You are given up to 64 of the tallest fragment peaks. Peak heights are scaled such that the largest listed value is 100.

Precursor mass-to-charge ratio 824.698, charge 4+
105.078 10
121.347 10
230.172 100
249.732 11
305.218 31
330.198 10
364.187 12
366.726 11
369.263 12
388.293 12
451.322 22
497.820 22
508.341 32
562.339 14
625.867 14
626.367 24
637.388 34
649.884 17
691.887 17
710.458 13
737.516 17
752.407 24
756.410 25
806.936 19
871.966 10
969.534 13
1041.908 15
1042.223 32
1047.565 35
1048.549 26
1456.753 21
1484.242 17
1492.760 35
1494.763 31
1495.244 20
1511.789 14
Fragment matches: 451.322 is y1 +K(+304.21), 508.341 is y2 +G, 637.388 is y3 +E, 752.407 is y4 +D, 649.884 is y6^2+ +NK(+304.21), 737.516 is b1 +(+304.21)-K(+304.21), 369.263 is b1^2+, 497.820 is b3^2+ +QE, 562.339 is b4^2+ +E, 626.367 is b5^2+ +Q, 691.887 is b6^2+ +M, 1511.789 is b7 +E, 756.410 is b7^2+, 806.936 is b8^2+ +T, 1494.763 is b7-NH3, 305.218 is whole tag
Peptide: (+304.21)-K(+304.21)QEEQMETEQQNK(+304.21)DEGK(+304.21)
Estimated confidence: 0.99
Modifications: a TMTpro tag on the N-terminus, a TMTpro tag on K1, a TMTpro tag on K13 and a TMTpro tag on K17 | Formula: C114[13C]28H235N29[15N]8O48S | Monoisotopic mass: 3294.7508 Da | Residues whose order the peaks leave open: Q2-E3, E9-Q11, N12-K13

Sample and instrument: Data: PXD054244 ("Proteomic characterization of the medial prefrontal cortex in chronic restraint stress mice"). This sample is of Mus musculus origin. Sample details: material: medial prefrontal cortex. Peptides were generated by digestion with trypsin. These spectra were measured on Orbitrap Fusion Lumos.